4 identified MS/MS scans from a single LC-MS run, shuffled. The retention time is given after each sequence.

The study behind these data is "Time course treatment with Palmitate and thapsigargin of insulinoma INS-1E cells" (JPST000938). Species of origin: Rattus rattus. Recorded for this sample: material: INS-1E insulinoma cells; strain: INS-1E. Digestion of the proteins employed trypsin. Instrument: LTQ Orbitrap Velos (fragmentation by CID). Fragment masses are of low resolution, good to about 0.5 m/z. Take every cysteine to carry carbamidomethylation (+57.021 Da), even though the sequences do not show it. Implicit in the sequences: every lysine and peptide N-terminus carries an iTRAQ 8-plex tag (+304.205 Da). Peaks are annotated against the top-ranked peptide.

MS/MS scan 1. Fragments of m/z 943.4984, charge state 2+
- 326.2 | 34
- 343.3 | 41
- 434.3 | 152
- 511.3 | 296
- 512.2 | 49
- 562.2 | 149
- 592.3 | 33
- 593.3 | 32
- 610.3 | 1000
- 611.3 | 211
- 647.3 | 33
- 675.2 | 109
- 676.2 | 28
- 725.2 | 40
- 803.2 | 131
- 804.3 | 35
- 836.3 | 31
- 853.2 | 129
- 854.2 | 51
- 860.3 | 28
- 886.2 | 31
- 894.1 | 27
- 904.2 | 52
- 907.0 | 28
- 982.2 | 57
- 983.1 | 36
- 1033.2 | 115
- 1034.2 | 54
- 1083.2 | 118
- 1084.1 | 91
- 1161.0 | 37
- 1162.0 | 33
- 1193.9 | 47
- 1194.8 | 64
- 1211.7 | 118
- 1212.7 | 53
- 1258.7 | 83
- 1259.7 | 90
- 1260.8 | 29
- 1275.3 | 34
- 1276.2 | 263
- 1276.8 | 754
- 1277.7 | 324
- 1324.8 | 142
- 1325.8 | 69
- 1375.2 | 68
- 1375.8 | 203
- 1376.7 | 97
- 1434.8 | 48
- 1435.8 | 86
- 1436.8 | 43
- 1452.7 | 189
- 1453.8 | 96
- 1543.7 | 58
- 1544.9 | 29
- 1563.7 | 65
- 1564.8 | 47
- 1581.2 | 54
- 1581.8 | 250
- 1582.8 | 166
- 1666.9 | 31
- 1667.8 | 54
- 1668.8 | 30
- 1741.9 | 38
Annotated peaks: 610.3: y6 | 1276.8: b8 | 1277.7: b8 isotope | 511.3: y5 | 611.3: y6 isotope | 1375.8: b9 | 1452.7: y13 | 434.3: b1 | 562.2: b2 | 1324.8: y12 | 803.2: b4 | 853.2: y8 | 1211.7: y11 | 1033.2: b6 | 675.2: b3 | 1376.7: b9 isotope | 1453.8: y13 isotope | 1259.7: b8-NH3 | 1435.8: y13-NH3 | 1258.7: b8-H2O | 1325.8: y12 isotope | 1543.7: b11 | 1034.2: b6 isotope | 1212.7: y11 isotope | 854.2: y8 isotope | 512.2: y5 isotope | 1434.8: y13-H2O | 1436.8: y13-NH3 isotope | 343.3: y3 | 725.2: y7 | 804.3: b4 isotope | 326.2: y3-NH3 | 592.3: y6-H2O | 647.3: a3 | 836.3: y8-NH3 | 886.2: b5-H2O | 1260.8: b8-NH3 isotope | 1544.9: b11 isotope | 676.2: b3 isotope
Assignment: EQLQTEQDVPAPAR 99%
Retention time: 33.6 min

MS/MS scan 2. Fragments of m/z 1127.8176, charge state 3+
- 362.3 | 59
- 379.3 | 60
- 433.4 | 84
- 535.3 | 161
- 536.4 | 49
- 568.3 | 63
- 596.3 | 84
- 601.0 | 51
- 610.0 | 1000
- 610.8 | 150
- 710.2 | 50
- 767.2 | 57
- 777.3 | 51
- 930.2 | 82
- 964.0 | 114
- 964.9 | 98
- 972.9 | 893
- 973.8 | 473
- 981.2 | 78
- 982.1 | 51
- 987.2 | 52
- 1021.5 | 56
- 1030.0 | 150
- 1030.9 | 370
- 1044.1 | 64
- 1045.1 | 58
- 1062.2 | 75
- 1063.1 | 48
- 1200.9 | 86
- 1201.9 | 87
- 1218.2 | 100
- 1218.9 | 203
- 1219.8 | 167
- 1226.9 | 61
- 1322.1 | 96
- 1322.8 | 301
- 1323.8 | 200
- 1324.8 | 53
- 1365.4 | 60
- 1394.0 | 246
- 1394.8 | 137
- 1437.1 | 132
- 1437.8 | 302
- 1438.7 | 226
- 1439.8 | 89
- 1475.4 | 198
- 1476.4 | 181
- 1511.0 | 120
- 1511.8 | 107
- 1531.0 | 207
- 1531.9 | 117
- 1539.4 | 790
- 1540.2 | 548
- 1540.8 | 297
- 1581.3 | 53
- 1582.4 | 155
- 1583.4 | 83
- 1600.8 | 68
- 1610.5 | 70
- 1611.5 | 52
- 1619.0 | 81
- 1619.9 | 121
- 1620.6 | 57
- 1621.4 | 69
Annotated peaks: 610.0: y11^2+ | 972.9: y17^2+ | 1030.9: y18^2+ | 1437.8: b12 | 1322.8: b11 | 1394.0: y26^2+ | 1438.7: b12 isotope | 1218.9: y11 | 1323.8: b11 isotope | 1475.4: y27^2+ | 1219.8: y11 isotope | 535.3: y4 | 1511.0: y28^2+ | 433.4: b2 | 596.3: b3 | 1600.8: b13 | 1226.9: y22^2+ | 379.3: y3 | 1365.4: y25^2+ | 536.4: y4 isotope
Assignment: GAYGGGYGGYDDYNGYNDGYGFGSDRFGR 99%
Retention time: 48.7 min

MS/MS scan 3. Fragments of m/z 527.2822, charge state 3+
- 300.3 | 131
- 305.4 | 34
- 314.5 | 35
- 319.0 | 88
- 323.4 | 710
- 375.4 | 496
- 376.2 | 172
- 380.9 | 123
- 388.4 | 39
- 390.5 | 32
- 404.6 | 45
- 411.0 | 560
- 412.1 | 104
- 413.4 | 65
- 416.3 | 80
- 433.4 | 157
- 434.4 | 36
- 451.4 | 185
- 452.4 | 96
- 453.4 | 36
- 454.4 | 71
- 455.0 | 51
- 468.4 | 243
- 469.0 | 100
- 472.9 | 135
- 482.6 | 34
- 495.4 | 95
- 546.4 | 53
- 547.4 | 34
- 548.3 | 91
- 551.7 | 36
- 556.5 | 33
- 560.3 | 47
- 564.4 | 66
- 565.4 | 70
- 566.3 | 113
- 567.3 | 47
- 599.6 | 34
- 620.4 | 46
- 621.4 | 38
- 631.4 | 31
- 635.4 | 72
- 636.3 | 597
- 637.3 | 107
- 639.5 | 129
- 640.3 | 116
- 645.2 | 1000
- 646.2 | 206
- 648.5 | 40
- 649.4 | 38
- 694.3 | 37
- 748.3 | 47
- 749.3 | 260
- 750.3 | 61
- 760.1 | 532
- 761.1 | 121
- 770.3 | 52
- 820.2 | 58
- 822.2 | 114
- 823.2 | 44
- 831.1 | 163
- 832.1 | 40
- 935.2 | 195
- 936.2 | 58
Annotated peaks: 645.2: y6 | 323.4: y6^2+ | 636.3: b3 | 411.0: b5^2+ | 760.1: y7 | 375.4: b4^2+ | 749.3: b4 | 468.4: b6^2+ | 433.4: y4 | 472.9: y9^2+ | 380.9: y7^2+ | 761.1: y7 isotope | 637.3: b3 isotope | 548.3: y5 | 750.3: b4 isotope | 434.4: y4 isotope
Assignment: AFILADPDGSNR 99%
Retention time: 48.5 min

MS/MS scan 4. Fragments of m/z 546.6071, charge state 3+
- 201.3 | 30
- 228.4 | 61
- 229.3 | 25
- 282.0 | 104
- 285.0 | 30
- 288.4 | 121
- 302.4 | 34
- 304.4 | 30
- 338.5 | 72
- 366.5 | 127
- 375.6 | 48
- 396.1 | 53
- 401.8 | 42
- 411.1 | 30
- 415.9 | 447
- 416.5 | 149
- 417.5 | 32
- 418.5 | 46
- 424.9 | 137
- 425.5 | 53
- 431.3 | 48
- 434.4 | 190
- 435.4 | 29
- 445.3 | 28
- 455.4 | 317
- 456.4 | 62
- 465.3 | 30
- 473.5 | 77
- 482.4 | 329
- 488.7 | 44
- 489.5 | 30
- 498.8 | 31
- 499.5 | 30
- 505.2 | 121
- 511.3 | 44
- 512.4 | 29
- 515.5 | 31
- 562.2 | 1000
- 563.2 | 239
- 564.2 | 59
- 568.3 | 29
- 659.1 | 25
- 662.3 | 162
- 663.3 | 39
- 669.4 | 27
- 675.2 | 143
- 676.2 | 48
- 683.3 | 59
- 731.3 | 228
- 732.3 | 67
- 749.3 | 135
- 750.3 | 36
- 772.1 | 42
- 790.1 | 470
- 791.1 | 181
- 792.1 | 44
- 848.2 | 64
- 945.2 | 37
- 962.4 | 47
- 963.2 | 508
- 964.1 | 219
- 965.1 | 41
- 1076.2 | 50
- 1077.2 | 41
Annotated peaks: 562.2: y5 | 790.1: y8 | 563.2: y5 isotope | 791.1: y8 isotope | 675.2: b11^2+ | 424.9: b5^2+ | 282.0: y5^2+ | 338.5: y6^2+ | 848.2: b5 | 962.4: b7
Assignment: LRCGGGGNNSADR 85% or none of these 15%
Retention time: 35.9 min